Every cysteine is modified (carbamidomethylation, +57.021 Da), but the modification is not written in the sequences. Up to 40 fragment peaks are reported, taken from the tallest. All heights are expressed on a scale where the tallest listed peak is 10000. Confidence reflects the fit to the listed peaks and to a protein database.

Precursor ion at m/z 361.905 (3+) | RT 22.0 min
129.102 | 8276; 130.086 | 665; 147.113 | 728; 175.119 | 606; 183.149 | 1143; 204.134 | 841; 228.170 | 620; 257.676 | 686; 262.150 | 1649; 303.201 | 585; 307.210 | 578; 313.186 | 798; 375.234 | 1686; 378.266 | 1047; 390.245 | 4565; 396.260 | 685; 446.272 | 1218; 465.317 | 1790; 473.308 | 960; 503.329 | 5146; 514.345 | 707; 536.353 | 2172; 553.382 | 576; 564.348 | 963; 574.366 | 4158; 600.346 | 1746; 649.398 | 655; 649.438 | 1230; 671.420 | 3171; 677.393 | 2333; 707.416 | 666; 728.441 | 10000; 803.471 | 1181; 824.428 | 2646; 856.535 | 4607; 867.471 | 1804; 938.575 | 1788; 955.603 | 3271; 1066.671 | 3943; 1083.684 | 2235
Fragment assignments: 147.113: y_1, 390.245: y_3, 503.329: y_4, 574.366: y_5, 671.420: y_6, 728.441: y_7, 856.535: y_8, 955.603: y_9, 228.170: b_2, 129.102: y_1-H2O, 130.086: y_1-NH3, 938.575: y_9-NH3, 396.260: b_4-NH3, 564.348: b_6-NH3
Top candidate: KVKGPALSRK (high)
Elemental formula: C48H90N16O12 | Share of listed intensity explained: 58% | Bond coverage: 8 of 9 | Taxon: Homo sapiens | Order not shown by the fragments: S8-R9

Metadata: Organism of origin: Homo sapiens. Detergent lysis, W6/32 anti-HLA class I immunoprecipitation, acid elution, reversed-phase prefractionation pooled into two fractions (odd/even), nano-UPLC-MS/MS on Orbitrap Fusion Lumos, unspecific cleavage, label-free. The analysis was done without digesting the sample with a protease. Note that the instrument was Orbitrap Fusion Lumos.